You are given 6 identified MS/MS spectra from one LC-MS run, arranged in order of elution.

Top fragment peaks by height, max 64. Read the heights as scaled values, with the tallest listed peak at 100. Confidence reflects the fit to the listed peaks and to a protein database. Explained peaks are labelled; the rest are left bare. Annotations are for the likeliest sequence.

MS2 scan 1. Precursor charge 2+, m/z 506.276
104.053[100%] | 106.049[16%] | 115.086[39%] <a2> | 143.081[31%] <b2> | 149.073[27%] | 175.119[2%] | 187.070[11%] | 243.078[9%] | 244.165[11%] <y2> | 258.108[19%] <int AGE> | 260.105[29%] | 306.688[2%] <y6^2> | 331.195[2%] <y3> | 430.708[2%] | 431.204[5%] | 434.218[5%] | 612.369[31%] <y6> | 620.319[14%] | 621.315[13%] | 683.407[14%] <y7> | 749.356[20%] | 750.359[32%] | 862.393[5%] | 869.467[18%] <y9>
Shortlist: {"AAGEAPALSPK": 0.99}

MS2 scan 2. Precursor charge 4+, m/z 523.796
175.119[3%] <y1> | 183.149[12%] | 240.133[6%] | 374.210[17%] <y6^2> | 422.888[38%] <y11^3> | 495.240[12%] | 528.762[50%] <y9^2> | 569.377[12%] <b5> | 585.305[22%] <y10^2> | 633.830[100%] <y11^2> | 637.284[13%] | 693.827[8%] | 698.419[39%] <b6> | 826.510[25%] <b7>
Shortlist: {"TRVVLEKPIGHDLESSRR": 0.90}

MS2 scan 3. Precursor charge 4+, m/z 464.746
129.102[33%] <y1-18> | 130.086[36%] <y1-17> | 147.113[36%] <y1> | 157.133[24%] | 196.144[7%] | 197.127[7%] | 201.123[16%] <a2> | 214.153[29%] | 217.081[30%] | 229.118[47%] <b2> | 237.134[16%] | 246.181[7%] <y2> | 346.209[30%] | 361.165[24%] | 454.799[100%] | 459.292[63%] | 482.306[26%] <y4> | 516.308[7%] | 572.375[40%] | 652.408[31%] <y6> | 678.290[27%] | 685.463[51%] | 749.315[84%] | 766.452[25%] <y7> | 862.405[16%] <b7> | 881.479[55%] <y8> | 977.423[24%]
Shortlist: {"IDEYRNALDNGLHVVK": 0.99}

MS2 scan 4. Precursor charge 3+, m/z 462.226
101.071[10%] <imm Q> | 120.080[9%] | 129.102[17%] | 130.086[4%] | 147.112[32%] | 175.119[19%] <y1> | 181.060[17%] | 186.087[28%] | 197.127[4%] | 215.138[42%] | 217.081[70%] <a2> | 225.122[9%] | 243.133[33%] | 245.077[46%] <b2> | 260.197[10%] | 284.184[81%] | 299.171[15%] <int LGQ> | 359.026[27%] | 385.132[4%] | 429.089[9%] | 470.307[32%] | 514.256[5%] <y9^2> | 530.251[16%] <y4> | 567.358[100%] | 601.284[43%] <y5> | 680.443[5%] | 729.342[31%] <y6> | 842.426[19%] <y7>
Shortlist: {"DELGQLQASMHR": 0.99}

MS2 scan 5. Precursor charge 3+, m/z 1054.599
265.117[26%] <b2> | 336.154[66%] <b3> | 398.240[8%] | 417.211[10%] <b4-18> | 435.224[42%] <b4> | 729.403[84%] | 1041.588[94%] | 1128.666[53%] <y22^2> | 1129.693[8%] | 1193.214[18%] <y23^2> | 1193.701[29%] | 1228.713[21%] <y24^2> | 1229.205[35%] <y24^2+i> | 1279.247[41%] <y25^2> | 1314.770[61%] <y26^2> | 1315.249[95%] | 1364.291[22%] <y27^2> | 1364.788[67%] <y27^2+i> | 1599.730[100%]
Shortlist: {"TYAVVATAEPAQAIAASSKPLPITLTAHLKK": 0.90}

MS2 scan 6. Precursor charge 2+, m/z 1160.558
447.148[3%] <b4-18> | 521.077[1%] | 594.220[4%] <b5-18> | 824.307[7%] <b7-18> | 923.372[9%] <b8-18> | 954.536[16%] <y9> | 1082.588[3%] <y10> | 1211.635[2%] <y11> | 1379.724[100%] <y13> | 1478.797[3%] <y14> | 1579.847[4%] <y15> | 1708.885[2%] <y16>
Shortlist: {"DDFSFETVPAEQPGEGQVLVR": 0.90}

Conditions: The sample is from Pseudomonas putida KT2440. Sample details: strain: PaW85 (KT2440 isogenic); material: whole cells; genotype: rluA deletion; medium: M9 glucose + casamino acids; time: mid-log phase. The protease here was trypsin. The mass spectrometer was LTQ Orbitrap XL.